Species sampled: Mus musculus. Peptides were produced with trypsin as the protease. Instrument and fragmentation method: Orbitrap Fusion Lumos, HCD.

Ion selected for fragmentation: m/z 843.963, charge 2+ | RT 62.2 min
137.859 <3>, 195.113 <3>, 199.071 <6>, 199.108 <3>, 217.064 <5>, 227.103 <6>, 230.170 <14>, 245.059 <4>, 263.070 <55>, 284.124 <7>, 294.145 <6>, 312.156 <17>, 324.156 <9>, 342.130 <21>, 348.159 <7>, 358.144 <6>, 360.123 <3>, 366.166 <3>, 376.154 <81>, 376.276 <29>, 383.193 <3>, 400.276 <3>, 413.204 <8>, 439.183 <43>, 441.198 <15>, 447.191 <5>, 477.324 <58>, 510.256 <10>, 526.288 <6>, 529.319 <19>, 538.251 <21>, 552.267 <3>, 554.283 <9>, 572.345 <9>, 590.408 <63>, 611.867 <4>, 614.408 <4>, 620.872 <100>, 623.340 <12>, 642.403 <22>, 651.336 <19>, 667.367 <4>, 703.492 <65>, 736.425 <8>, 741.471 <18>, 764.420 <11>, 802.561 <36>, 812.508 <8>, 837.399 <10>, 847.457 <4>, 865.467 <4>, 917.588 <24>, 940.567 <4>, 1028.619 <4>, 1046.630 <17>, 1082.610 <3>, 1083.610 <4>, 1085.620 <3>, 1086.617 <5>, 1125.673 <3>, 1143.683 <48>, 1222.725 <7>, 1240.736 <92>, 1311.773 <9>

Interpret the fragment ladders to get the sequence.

Neutral mass 1685.911 Da (precursor m/z 843.963, 2+).

y series | from C-terminus | start H2O + H+ (19.018):
y1 376.276: +357.258 = K(+229.16)
y2 477.324: +101.048 = T
y3 590.408: +113.084 = L/I
y4 703.492: +113.084 = L/I
y5 802.561: +99.069 = V
y6 917.588: +115.027 = D
y7 1046.630: +129.042 = E
y8 1143.683: +97.053 = P
y9 1240.736: +97.053 = P
y10 1311.773: +71.037 = A
The last y ion falls 375.15 short of MH+, which corresponds to an unread stretch

b ladder, starting at 1.007 for a proton, read from the N-terminus:
b2 263.070: +262.063 = a gap consistent with D + M(+15.99), or M + M
b3 376.154: +113.084 = L/I
b4 447.191: +71.037 = A

That gives [gap 262.063]LAPPEDVLLTK(tmt); these steps do not settle the rest. L = Leu or Ile.

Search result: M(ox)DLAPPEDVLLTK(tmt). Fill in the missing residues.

M(ox)D accounts for the 262.063 gap (calc. 262.062).
Its calculated mass is 1685.911 Da, and the precursor gives 1685.911.

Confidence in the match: secure
Peak identities:
* 376.28 = y1
* 477.32 = y2
* 590.41 = y3
* 703.49 = y4
* 802.56 = y5
* 917.59 = y6
* 1046.63 = y7
* 1143.68 = y8
* 572.35 = y8^2
* 1240.74 = y9
* 620.87 = y9^2
* 1311.77 = y10
* 263.07 = b2
* 376.15 = b3
* 447.19 = b4
* 1028.62 = y7-H2O
* 1125.67 = y8-H2O
* 1222.73 = y9-H2O
* 611.87 = y9-H2O^2
* 199.07 = b2-CH4SO
* 245.06 = b2-H2O
* 312.16 = b3-CH4SO
* 358.14 = b3-H2O
* 383.19 = b4-CH4SO
* 348.16 = a3
* 195.11 = PP internal
* 199.11 = PE-CO internal
* 227.10 = PE internal
* 324.16 = PPE internal
* 342.13 = PED internal
* 439.18 = PPED internal
* 441.20 = PEDV internal
* 538.25 = PPEDV internal
* 554.28 = PEDVL internal
* 651.34 = PPEDVL internal
* 667.37 = PEDVLL internal
* 230.17 = cleaved tag